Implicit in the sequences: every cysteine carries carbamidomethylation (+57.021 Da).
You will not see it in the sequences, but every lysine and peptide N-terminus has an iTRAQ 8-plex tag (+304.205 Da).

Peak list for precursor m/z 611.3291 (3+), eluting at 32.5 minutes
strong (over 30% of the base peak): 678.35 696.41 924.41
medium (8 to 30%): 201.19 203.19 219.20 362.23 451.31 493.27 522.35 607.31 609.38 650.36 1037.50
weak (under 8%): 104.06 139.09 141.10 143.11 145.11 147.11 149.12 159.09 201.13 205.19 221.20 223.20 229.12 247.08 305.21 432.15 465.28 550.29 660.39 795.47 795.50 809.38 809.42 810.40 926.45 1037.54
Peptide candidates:
- GMGGAMDLVSSAK (firm, 99%)
PTMs: only the fixed ones
Chemical formula: C63[13C]14H134N20[15N]2O24S2
Calculated mass: 1830.9793 Da
Matched intensity: 75%
Bonds covered: 12 of 12
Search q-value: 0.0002
Source protein: Succinyl-CoA:3-ketoacid-coenzyme A transferase (OXCT1, A0ABI7Z1F6)
Position in protein: 422-434
Assigned peaks: 451.31 y1; 522.35 y2; 609.38 y3; 696.41 y4; 795.47 y5; 362.23 b1; 493.27 b2; 550.29 b3; 607.31 b4; 678.35 b5; 809.38 b6; 924.41 b7; 1037.50 b8; 465.28 a2; 650.36 a5; 305.21 whole tag

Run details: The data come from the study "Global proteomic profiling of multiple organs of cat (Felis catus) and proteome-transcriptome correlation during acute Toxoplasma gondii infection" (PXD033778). Organism: Felis catus. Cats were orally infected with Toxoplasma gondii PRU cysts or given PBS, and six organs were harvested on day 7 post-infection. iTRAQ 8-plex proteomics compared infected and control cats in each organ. Sample details: time: 7 days post-infection. Digested with trypsin. These spectra were measured on TripleTOF 5600.